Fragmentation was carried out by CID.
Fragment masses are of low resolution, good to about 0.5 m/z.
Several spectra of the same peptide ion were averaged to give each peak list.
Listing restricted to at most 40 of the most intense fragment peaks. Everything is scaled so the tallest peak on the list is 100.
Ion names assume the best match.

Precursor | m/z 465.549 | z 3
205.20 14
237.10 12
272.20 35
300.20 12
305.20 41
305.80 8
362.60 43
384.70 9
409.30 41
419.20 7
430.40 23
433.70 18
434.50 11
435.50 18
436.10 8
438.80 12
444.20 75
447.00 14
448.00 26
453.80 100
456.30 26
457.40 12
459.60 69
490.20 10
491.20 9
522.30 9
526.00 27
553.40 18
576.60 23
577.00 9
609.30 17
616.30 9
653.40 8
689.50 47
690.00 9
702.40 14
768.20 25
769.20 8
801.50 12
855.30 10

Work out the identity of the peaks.
272.20	y2 +PR
409.30	y3 +H
205.20	y3++
522.30	y4 +L
609.30	y5 +S
305.20	y5++
362.60	y6++ +D
444.20	y7++ +Y
526.00	y8++ +Y
576.60	y9++ +T
490.20	b4-H2O
653.40	b5-H2O
855.30	b7-H2O
553.40	b9-H2O++
384.70	y9+++ or b6-H2O++
459.60	precursor-H2O+++

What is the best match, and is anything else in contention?
QDTYYDSLHPR
Confidence: 99%
Other candidates: none

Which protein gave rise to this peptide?
Putative endoplasmic reticulum metallopeptidase 1 (erm1, O94702), residues 598 to 608.

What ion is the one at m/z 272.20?
m/z 272.20 is identified as y2, representing the last 2 residues (PR), charge 1+.

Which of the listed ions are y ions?
y2, y3, y4, y5, y6, y7, y8 and y9.